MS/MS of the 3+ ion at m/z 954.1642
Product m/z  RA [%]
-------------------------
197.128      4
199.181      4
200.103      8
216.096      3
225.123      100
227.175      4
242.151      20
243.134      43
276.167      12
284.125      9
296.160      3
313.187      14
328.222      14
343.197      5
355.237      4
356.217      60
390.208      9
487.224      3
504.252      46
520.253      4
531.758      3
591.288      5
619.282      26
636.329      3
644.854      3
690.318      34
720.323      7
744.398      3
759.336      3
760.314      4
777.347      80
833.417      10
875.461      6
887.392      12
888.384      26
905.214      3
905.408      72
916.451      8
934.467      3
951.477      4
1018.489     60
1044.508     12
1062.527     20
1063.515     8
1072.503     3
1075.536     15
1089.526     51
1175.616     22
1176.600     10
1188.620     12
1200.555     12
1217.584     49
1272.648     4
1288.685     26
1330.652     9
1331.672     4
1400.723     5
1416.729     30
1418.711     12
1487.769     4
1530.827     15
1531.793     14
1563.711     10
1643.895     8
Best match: [Acetyl]-SILPADVHAELTQLLQALQSADNNTR [0.99]
PTMs: acetylation on the N-terminus
Formula: C122H202N36O43
Calculated monoisotopic mass: 2859.4726 Da
Share of listed intensity explained: 78%
Bond coverage: 16 of 25
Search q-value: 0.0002
Observed mass: 2859.471 Da
Stretches of unproven order: S1-I2, P4-H8, A9-E10, T12-L14, T25-R26
Assigned peaks:
y2	276.167
y3	390.208
y4	504.252
y5	619.282
y6	690.318
y7	777.347
y8	905.408
y9	1018.489
y10	1089.526
y11	1217.584
b2	243.134
b3	356.217
b8	875.461
b10	1075.536
b11	1188.620
b14	1530.827
b15	1643.895
y4-NH3	487.224
y7-H2O	759.336
y7-NH3	760.314
y8-H2O	887.392
y8-NH3	888.384
y10-NH3	1072.503
y11-NH3	1200.555
b2-H2O	225.123
b12-H2O 2+	636.329
a3	328.222
int(IL-CO)	199.181
int(QA)	200.103
int(QS)	216.096
int(IL)	227.175
int(QL)	242.151
int(PAD)	284.125
int(LQA)	313.187
int(LTQ)	343.197
int(PADVH)	520.253
int(PADVHA)	591.288

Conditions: The biological material was derived from Verticillium dahliae JR2. The study examines how the transcription factor Vta3 of the tomato wilt fungus Verticillium dahliae controls virulence genes and the regulator Mtf1. For proteomics, GFP-Trap pull-downs from the wild type, a free-GFP strain and a Vta3-GFP strain tested whether Mtf1 co-purifies with Vta3. Experimental condition: strain: JR2; material: mycelium; medium: potato dextrose medium; time: 5 days growth; extract: GFP-Trap pull-down eluate. Proteins were cut into peptides with trypsin. The instrument in this experiment was Q Exactive HF. Note that fragments of known charge are reported as if singly charged.